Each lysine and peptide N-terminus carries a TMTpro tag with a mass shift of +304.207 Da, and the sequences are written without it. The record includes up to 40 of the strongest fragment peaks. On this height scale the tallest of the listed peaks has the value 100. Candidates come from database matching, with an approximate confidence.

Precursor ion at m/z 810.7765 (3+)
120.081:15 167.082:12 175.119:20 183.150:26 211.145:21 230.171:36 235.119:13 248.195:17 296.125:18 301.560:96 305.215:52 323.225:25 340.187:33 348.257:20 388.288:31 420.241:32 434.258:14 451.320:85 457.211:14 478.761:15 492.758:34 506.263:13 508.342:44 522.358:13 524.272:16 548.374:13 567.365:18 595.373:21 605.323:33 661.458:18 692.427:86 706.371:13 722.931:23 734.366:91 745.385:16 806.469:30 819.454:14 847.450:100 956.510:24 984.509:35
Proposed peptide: DGQELHPLETTVNPSGK
Confidence in the match: confident
PTMs: only the fixed ones | Elemental formula: C93[13C]14H174N24[15N]4O35 | Monoisotopic mass: 2429.3047 Da | Matched intensity: 63% | Backbone bonds with an ion: 10 of 16 | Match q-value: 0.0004 | Precursor neutral mass: 2429.308 Da
Identified fragments: 183.15 (int PL-CO), 211.15 (int PL), 235.12 (int HP), 305.22 (intact tag), 340.19 (int PLE), 420.24 (b1+), 451.32 (y1+), 492.76 (b6++), 508.34 (y2+), 595.37 (y3+), 605.32 (b3+), 692.43 (y4+), 706.37 (a4+), 734.37 (b4+), 806.47 (y5+), 819.45 (a5+), 847.45 (b5+), 956.51 (a6+), 984.51 (b6+)

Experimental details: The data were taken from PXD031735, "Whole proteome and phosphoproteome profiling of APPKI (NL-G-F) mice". Sample origin: Mus musculus. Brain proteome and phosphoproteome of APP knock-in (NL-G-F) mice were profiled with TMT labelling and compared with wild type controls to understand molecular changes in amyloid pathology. Sample details: material: brain. Enzymatic digestion was performed using trypsin. Tandem mass spectra were obtained on Q Exactive HF by means of HCD fragmentation.